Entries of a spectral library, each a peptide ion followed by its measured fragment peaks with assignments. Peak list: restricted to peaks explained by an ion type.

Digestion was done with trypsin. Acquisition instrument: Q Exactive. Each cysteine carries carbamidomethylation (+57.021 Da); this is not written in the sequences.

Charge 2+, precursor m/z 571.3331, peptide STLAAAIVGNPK
953.577	21% [y10]
840.494	80% [y9]
769.457	82% [y8]
698.421	63% [y7]
627.382	42% [y6]
514.299	58% [y5]
497.273	19% [b6-H2O]
426.236	7% [b5-H2O]
415.230	50% [y4]
398.204	14% [y4-NH3]
384.226	3% [int(IVGN)]
373.209	11% [b4]
358.209	17% [y3]
355.234	4% [int(AAIV)]
355.198	10% [b4-H2O]
341.182	12% [y3-NH3]
327.203	16% [int(LAAA)]
302.171	17% [b3]
286.177	3% [int(TLA)]
284.161	68% [b3-H2O]
271.141	5% [int(VGN)]
256.166	22% [int(LAA)]
244.166	58% [y2]
226.155	11% [y2-H2O]
214.119	9% [int(AAA)]
213.160	3% [int(IV)]
189.087	23% [b2]
185.129	17% [int(LA)]
171.077	18% [b2-H2O]
161.092	16% [a2]
157.134	8% [int(LA-CO)]
147.113	8% [y1]
143.082	13% [int(AA)]
129.103	6% [y1-H2O]
86.097	100% [Imm-L/I]
84.082	4% [Imm-K-NH3]
Match confidence: almost certain, 99%

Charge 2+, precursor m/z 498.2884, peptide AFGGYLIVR
924.532	3% [y8]
777.462	67% [y7]
720.435	8% [y6]
500.353	7% [y4]
391.196	8% [int(GGYL)]
387.272	4% [y3]
278.114	11% [int(GGY)]
257.161	2% [y2-NH3]
227.176	1% [int(LI)]
219.113	4% [b2]
205.097	3% [int(FG)]
199.181	1% [int(LI-CO)]
191.118	34% [a2]
177.102	1% [int(FG-CO)]
175.119	11% [y1]
136.076	19% [Imm-Y]
120.081	100% [Imm-F]
Match confidence: almost certain, 99%